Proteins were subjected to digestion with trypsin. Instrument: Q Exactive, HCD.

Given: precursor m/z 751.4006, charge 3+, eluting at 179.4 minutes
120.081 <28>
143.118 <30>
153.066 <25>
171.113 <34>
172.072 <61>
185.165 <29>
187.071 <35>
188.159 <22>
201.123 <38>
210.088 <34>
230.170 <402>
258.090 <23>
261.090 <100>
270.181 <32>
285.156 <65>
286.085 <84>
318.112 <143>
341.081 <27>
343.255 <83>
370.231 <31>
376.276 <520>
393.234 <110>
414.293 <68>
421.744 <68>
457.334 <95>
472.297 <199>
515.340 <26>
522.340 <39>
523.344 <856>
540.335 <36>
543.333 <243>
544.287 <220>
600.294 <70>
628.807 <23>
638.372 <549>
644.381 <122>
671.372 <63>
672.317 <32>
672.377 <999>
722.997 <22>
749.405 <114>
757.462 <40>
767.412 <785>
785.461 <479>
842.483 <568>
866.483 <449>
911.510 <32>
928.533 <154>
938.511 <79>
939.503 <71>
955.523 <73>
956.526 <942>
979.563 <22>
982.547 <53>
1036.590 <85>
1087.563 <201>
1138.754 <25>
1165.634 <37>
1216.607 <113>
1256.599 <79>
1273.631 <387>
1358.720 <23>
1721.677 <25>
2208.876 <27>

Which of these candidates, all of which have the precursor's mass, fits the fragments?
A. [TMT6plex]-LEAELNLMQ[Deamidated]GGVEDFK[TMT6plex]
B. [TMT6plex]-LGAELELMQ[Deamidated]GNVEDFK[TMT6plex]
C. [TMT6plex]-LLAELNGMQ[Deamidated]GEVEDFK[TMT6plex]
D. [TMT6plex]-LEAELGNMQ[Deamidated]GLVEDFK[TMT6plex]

D, i.e. [TMT6plex]-LEAELGNMQ[Deamidated]GLVEDFK[TMT6plex]. b and y ions matched: 10 for A, 7 for B, 6 for C and 18 for D.

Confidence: high
Matched peaks: immonium F = 120.081; LG-CO internal = 143.118; LG internal = 171.113; GN internal = 172.072; Q[Deamidated]G internal = 187.071; tag ion = 230.170; MQ[Deamidated] internal = 261.090; GLV internal = 270.181; LGN internal = 285.156; MQ[Deamidated]G internal = 318.112; b1 = 343.255; y1 = 376.276; b2 = 472.297; a3 = 515.340; y2 = 523.344; b3 = 543.333; y3 = 638.372; a4 = 644.381; b4 = 672.377; y4-H2O = 749.405; a5 = 757.462; y4 = 767.412; b5 = 785.461; b6 = 842.483; y5 = 866.483; a7 = 928.533; b7-H2O = 938.511; b7-NH3 = 939.503; b7 = 956.526; y6 = 979.563; y7 = 1036.590; b8 = 1087.563; y8 = 1165.634; b9 = 1216.607; b10-NH3 = 1256.599; b10 = 1273.631